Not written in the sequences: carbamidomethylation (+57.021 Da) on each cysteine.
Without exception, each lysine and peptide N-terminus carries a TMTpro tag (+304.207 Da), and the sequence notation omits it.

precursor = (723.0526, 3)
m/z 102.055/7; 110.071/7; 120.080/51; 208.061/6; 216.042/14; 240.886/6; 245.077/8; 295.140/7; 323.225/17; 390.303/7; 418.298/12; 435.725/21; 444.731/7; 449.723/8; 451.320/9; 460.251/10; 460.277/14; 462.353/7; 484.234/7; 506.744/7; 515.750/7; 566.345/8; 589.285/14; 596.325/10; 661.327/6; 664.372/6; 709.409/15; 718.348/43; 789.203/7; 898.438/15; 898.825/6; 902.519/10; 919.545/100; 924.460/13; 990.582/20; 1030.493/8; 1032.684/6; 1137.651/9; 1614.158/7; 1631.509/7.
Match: LY[Phospho]GPTNFAPIINHVAR
Confidence in the match: 99%
Formula: C91[13C]7H153N24[15N]2O27P
Theoretical neutral mass: 2166.1312 Da
Matched intensity: 62%
Backbone bonds with an ion: 8 of 15
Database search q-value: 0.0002
Protein: Copine-1 (CPNE1, Q99829)
Species: Homo sapiens
Order taken from the database: P4-N6, P9-I10, N12-R16
Fragment matches:
mz,ion
110.071,imm(H)
120.080,imm(F)
216.042,imm(Y(ph))
390.303,a1
418.298,b1
460.277,y8++
596.325,y5
661.327,b2
709.409,y6
718.348,b3
898.438,b5-H2O
902.519,y8-NH3
919.545,y8
990.582,y9
1030.493,b6
1137.651,y10

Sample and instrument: organism=Homo sapiens. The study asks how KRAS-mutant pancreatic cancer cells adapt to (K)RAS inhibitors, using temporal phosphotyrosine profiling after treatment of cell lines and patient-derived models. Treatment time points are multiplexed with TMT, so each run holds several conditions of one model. Sample details: strain: SU.86.86; material: pancreatic cancer cells. The proteins underwent trypsin digestion. Which instrument and fragmentation? Orbitrap Exploris 480 and HCD.